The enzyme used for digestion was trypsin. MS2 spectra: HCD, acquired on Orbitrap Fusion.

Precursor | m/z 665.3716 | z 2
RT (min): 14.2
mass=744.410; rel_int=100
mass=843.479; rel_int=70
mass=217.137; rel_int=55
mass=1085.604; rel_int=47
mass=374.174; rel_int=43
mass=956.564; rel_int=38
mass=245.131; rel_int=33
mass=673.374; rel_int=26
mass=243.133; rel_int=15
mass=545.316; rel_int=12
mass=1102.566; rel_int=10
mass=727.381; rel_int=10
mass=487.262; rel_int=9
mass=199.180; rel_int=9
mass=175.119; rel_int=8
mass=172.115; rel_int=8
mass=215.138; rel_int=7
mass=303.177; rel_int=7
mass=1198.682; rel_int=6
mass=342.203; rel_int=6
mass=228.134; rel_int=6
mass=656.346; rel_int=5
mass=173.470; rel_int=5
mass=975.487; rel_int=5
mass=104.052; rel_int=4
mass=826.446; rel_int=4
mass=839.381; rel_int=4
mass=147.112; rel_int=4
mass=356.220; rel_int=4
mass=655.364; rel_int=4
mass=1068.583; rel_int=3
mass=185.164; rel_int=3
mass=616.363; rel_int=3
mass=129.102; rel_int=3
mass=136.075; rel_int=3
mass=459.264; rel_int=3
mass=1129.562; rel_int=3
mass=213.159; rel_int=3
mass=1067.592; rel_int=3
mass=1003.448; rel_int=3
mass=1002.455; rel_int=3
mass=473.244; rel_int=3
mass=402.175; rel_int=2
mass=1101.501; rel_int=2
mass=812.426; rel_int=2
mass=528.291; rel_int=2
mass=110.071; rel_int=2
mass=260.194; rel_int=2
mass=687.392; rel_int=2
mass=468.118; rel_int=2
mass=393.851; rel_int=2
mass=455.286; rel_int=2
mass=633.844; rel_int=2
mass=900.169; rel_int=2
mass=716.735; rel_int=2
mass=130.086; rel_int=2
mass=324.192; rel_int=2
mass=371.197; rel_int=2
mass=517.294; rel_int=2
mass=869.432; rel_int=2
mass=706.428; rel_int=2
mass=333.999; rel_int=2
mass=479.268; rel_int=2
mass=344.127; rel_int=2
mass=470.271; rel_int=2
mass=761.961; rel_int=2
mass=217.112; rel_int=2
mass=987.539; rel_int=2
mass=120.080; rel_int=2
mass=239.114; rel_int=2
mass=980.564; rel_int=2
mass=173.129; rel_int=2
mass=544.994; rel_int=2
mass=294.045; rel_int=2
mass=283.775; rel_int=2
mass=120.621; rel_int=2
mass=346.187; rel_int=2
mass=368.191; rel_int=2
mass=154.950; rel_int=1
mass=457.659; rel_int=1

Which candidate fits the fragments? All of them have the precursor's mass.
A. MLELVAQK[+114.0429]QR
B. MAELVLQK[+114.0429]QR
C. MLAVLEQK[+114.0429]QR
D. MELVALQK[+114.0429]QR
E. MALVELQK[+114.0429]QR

A: MLELVAQK[+114.0429]QR. Tally of matched b and y ions: 12 for A, 5 for B, 7 for C, 8 for D and 5 for E.

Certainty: very high, 99%
Peak identities: 175.12 is y1, 303.18 is y2, 545.32 is y3, 673.37 is y4, 744.41 is y5, 843.48 is y6, 956.56 is y7, 1085.60 is y8, 1198.68 is y9, 245.13 is b2, 374.17 is b3, 487.26 is b4, 528.29 is y3-NH3, 655.36 is y4-H2O, 656.35 is y4-NH3, 727.38 is y5-NH3, 826.45 is y6-NH3, 470.27 is y7-NH3++, 1067.59 is y8-H2O, 1068.58 is y8-NH3, 217.14 is a2, 459.26 is a4, 185.16 is int LV-CO, 213.16 is int LV, 215.14 is int LE-CO, 243.13 is int LE, 324.19 is int ELV-H2O, 342.20 is int ELV, 356.22 is int LEL, 455.29 is int LELV, 104.05 is M immonium